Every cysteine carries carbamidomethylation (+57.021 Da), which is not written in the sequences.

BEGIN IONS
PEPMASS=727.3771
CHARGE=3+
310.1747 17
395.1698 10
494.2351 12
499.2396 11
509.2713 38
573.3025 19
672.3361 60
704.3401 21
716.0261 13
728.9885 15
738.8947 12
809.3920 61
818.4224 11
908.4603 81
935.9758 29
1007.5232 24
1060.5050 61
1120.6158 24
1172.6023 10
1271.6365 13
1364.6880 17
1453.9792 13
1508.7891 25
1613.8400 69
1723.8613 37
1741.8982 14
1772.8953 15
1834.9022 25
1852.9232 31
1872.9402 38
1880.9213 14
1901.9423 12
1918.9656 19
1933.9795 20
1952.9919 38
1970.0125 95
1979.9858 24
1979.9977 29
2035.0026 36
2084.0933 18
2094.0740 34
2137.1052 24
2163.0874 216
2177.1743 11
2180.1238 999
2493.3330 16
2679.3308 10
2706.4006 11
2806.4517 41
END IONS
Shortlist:
1. N(-nh3)LVEQHIQDIVVHYTFNK [70%]
2. anything else [30%]
Annotation:
ion	m/z
b3	310.1747
int(EQH)	395.1698
int(VEQH)	494.2351
y4	509.2713
y5	672.3361
b6	704.3401
y12(2+)	738.8947
y6	809.3920
y7	908.4603
y15(2+)	935.9758
y8	1007.5232
b9	1060.5050
y9	1120.6158
b13	1508.7891
y13	1613.8400
y14	1741.8982
b15	1772.8953
y15-H2O	1852.9232
b16-H2O	1901.9423
y16-NH3	1952.9919
y16	1970.0125
parent	2180.1238

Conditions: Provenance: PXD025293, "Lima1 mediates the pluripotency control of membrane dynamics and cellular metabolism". Taxonomy: Mus musculus. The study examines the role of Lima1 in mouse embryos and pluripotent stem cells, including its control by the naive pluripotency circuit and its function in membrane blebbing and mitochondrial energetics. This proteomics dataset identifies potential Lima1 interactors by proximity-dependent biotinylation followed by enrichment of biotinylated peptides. Conditions of this sample: treatment: proximity-dependent biotinylation of Lima1 interactors; extract: anti-biotin antibody enrichment of biotinylated peptides. The protease used was trypsin. Spectra were acquired on timsTOF Pro. The peak lists were processed by MaxQuant, which moves fragments of known charge to their 1+ m/z.